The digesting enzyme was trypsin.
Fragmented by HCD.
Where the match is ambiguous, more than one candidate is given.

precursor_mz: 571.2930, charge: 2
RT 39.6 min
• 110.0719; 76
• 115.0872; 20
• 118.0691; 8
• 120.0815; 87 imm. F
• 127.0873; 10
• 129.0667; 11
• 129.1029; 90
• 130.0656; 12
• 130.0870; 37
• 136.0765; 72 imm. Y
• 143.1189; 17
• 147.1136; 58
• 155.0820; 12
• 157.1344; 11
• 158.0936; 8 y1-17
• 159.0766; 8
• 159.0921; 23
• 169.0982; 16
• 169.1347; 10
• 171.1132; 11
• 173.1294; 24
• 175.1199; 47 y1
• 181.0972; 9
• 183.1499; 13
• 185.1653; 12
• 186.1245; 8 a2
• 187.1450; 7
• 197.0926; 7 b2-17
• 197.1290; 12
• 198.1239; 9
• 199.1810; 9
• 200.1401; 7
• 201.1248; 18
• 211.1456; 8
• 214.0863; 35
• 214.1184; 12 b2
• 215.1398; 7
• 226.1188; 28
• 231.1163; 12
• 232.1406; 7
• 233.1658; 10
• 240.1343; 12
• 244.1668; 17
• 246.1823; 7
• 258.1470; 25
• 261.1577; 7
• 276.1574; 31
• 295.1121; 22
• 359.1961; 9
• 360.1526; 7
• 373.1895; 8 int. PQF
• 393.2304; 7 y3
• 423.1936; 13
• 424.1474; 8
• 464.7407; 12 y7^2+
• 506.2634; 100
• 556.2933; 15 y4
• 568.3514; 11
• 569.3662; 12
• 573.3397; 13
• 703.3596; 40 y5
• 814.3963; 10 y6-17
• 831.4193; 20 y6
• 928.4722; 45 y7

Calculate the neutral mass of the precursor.
It comes to 1140.571 Da, via (m/z − 1.00728) × 2.

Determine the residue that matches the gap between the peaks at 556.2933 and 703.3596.
It works out to 147.0663, which fits phenylalanine (F) (residue mass 147.0684).

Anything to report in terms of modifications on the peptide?
No reportable modification.

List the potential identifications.
VNPQFYAFR
Match confidence: 0.99

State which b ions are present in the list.
b2.